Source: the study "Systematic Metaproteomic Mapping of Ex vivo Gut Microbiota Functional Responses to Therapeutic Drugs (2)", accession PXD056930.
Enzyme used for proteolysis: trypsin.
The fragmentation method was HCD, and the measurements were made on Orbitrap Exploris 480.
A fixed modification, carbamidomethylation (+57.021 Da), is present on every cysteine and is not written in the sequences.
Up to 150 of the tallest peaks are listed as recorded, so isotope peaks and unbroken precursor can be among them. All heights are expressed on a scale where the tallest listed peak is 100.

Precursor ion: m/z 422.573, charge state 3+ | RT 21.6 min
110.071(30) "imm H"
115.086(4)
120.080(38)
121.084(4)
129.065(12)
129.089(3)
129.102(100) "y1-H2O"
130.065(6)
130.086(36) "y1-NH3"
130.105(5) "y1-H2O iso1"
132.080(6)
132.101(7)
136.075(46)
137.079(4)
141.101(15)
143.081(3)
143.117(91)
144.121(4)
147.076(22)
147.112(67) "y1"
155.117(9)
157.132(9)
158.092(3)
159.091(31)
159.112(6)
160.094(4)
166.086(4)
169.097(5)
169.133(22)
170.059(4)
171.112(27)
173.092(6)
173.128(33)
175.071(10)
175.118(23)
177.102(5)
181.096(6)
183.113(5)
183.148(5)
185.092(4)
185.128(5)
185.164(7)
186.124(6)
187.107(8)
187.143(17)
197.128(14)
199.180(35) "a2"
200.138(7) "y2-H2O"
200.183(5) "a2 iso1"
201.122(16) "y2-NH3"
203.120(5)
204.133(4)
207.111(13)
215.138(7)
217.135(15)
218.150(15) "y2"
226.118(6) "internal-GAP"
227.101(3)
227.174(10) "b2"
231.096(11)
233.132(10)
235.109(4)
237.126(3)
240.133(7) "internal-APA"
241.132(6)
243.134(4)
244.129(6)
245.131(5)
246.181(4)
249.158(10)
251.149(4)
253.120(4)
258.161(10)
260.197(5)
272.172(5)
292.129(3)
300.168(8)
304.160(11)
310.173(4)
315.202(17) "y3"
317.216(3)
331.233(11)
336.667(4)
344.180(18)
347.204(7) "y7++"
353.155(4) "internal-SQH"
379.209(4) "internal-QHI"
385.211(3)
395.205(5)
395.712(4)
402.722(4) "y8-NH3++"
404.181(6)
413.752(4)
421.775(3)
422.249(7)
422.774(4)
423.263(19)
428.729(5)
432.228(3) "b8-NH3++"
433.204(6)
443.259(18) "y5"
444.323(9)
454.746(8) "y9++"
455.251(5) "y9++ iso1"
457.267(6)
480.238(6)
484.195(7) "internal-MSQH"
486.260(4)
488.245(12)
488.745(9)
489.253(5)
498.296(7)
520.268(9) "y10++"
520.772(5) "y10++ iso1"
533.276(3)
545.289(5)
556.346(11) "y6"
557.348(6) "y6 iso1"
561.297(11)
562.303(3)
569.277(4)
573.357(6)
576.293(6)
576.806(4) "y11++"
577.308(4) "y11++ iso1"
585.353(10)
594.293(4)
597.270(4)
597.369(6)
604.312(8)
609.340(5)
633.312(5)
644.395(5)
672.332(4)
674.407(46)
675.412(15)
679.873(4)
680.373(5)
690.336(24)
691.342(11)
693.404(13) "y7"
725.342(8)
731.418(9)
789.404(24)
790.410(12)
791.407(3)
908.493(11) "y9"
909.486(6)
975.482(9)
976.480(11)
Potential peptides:
- ILMSQHIGAPAK, 0.99
Mods: none; Chemical formula: C56H96N16O15S; Calculated mass: 1264.6962 Da; Precursor neutral mass: 1264.697 Da; Order not shown by the fragments: S4-Q5, G8-A9